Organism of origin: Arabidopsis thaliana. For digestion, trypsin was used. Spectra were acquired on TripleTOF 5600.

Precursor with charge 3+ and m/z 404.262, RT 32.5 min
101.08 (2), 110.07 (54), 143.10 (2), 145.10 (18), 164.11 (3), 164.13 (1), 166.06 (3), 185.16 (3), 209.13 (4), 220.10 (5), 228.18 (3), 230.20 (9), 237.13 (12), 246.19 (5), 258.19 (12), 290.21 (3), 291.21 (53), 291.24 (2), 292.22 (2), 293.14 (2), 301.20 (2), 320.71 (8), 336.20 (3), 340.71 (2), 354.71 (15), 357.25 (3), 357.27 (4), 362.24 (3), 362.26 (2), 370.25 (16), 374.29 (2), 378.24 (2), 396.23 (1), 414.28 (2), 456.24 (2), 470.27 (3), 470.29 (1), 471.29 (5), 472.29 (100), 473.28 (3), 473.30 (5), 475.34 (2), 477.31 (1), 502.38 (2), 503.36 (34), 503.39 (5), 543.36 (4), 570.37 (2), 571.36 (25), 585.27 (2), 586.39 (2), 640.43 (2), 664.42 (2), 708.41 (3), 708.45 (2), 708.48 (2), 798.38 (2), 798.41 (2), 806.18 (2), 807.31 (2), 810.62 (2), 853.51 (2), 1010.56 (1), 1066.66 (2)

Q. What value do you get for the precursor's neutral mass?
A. Neutral mass: 1209.764 Da; formula: (m/z − 1.00728) × 3.

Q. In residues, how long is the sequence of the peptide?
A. It has 8 residues.

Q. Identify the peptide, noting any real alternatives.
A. [iTRAQ4plex]-IVDVHVIK[iTRAQ4plex]
Assignment confidence: high

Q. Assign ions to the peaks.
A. 291.21 = y1 +K[iTRAQ4plex], 503.36 = y3 +VI, 640.43 = y4 +H, 320.71 = y4++, 370.25 = y5++ +V, 258.19 = b1 +[iTRAQ4plex]-I, 357.27 = b2 +V, 472.29 = b3 +D, 571.36 = b4 +V, 708.41 = b5 +H, 354.71 = b5++, 230.20 = a1, 543.36 = a4

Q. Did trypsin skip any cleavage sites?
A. Zero.

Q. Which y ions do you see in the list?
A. y1, y3, y4 and y5.

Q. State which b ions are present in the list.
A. b1, b2, b3, b4 and b5.